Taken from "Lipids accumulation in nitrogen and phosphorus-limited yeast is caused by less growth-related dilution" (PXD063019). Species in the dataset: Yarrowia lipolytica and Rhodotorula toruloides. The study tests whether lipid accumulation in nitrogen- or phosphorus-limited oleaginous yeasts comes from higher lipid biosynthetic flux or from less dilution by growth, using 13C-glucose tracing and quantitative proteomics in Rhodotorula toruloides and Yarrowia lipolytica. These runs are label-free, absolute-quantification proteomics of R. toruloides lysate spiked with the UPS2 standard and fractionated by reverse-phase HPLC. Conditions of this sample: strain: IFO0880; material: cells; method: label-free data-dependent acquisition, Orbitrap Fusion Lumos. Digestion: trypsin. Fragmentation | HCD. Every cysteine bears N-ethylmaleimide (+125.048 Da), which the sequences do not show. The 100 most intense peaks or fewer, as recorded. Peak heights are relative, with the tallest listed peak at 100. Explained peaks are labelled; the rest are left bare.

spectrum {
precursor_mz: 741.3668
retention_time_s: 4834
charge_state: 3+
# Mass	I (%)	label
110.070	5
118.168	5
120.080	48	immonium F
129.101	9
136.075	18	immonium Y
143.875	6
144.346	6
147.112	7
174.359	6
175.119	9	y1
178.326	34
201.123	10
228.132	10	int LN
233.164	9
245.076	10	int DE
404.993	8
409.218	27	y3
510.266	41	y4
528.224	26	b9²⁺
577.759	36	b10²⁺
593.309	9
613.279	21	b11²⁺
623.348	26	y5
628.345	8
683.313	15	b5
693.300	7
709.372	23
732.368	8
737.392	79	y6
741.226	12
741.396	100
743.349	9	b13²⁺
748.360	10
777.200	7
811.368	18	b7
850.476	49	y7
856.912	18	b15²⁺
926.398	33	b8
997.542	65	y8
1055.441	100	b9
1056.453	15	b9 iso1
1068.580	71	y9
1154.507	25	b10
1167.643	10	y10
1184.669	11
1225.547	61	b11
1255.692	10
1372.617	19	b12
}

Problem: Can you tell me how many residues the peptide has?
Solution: Peptide length = 19 residues.

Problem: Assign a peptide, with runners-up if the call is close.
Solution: RYYAEGADEVAFLNITSFR - high, 99%